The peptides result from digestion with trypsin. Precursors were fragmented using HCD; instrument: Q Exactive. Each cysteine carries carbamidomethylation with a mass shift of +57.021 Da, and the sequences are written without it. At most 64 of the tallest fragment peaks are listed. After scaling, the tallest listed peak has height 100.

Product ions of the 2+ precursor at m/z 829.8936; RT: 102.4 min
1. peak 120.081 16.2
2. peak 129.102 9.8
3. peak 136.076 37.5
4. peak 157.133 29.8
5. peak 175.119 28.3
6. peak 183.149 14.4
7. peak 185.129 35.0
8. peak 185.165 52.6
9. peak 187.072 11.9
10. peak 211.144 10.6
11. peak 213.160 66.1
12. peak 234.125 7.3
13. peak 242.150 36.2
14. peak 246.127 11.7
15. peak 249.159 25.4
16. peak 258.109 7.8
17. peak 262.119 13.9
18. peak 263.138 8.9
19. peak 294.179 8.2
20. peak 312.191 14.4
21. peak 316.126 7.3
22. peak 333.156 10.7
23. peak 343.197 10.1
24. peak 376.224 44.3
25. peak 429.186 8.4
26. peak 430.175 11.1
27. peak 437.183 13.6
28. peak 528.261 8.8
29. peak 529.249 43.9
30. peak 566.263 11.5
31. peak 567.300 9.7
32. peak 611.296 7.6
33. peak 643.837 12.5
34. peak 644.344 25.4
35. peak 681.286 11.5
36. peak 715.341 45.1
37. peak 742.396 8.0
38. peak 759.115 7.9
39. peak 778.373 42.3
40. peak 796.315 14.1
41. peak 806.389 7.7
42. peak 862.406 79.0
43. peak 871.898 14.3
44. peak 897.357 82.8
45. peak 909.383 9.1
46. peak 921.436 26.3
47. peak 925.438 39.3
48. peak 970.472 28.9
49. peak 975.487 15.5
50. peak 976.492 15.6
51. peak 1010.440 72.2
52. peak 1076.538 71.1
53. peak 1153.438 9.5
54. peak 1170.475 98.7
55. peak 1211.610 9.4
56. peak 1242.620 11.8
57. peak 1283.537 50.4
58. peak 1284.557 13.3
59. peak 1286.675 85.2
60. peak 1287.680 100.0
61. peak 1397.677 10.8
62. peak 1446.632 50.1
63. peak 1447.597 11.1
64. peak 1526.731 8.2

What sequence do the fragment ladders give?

The precursor m/z of 829.8936 at charge 2+ translates to a neutral mass of 1657.773 Da.

y ions, from the C-terminus, starting at water plus a proton (19.018):
y1 175.119: +156.101 = R
y? 566.263: +391.144 = a gap that this step does not resolve
y? 681.286: +115.023 = D
y? 796.315: +115.029 = D
y? 897.357: +101.042 = T
y? 1010.440: +113.083 = L/I
y? 1170.475: +160.035 = C(+57.02)
y? 1446.632: +276.157 = possibly L/I + Y (order not shown)
Whole peptide (MH+) minus the last y ion: 212.15 = possibly L/I + V (order not shown)

Beginning at a proton (1.007), read the b ions from the N-terminus:
b2 213.160: +212.153 = possibly L/I + V (order not shown)
b3 376.224: +163.064 = Y

Given the precursor mass, the b ion at 376.224 and the y ion at 1170.475 break bonds that are 113.09 apart: L/I

Combined: [212.153 Da]YLCLTDD[391.144 Da]R. These steps give only the mass of each gap. Each L may be isoleucine.

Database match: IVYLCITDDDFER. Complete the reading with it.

212.153 Da is IV, whose residues add up to 212.152.
391.144 Da is DFE, whose residues add up to 391.138.
Peptide mass: 1657.766 Da (calculated).

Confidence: firm
Peaks accounted for: 175.119 -> y1, 566.263 -> y4, 681.286 -> y5, 796.315 -> y6, 897.357 -> y7, 1010.440 -> y8, 1170.475 -> y9, 1283.537 -> y10, 1446.632 -> y11, 213.160 -> b2, 376.224 -> b3, 1153.438 -> y9-17, 185.165 -> a2, 437.183 -> YLC internal, 120.081 -> immonium F, 136.076 -> immonium Y